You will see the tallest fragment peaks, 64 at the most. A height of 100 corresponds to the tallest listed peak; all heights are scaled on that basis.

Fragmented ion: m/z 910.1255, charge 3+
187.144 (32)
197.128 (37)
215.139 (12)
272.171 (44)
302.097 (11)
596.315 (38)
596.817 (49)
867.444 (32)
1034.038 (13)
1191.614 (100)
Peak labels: 187.144 a2, 197.128 b2-H2O, 215.139 b2, 272.171 y2, 302.097 internal ADD, 596.315 y12++, 596.817 y12++ isotope, 867.444 y8, 1191.614 y12
Match: LTADDFSGTTISLTNPGGIGTNHSVPR - 0.60

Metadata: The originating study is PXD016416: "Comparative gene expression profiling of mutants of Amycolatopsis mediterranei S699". The origin of the sample is Amycolatopsis mediterranei S699. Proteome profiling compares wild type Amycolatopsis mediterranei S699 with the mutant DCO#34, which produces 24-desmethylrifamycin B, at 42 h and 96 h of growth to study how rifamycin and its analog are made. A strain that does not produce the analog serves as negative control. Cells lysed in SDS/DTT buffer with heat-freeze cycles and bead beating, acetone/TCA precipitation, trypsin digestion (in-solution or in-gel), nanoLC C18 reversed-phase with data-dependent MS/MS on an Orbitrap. The peptides come from proteins digested with trypsin. The mass spectrometer was Q Exactive.